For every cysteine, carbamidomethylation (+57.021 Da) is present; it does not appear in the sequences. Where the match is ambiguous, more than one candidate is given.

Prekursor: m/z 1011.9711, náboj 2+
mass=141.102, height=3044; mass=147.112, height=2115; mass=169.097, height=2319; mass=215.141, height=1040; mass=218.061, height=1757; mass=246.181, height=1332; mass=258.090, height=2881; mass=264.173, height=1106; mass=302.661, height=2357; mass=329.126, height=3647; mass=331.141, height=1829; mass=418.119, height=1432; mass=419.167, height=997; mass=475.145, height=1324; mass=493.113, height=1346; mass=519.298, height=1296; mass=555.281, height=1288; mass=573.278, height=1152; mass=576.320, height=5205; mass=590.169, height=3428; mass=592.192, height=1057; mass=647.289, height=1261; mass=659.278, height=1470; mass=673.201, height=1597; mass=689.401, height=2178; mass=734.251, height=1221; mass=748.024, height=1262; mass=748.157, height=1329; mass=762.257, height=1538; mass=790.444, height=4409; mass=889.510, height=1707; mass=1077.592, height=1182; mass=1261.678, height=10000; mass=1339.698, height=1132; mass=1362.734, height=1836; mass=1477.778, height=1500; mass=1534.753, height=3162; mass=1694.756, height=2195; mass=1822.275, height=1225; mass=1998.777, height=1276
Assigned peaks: 141.102 is a2 | 147.112 is y1 | 169.097 is b2 | 215.141 is internal-TL | 218.061 is internal-CG | 246.181 is y2 | 258.090 is internal-PC | 329.126 is b3 | 331.141 is internal-LGC | 418.119 is internal-PCC | 475.145 is internal-PCCG | 493.113 is internal-CCGD | 519.298 is y4 | 576.320 is y5 | 590.169 is internal-PCCGD | 689.401 is y6 | 762.257 is b7 | 790.444 is y7 | 889.510 is y8 | 1077.592 is y10 | 1261.678 is y12 | 1362.734 is y13 | 1477.778 is y14 | 1534.753 is y15
Best match: APCCGDTPSSTVTLGCLVK
Est. probability: 99%
Modified residues: only the fixed ones; Elemental formula: C82H139N23O30S3; Calculated mass: 2021.9220 Da; Precursor mass error: +2.8 ppm; Measured neutral mass: 2021.928 Da

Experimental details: Sample: Plasmodium falciparum 3D7. Recorded for this sample: material: asexual blood-stage parasites (saponin-isolated); genotype: PfCullin-2-cDDHA knock-in (HA-tagged); treatment: bait PfCullin-2-HA; extract: anti-HA immunoprecipitate. Protease used: trypsin. Recorded with HCD fragmentation (instrument: Q Exactive HF).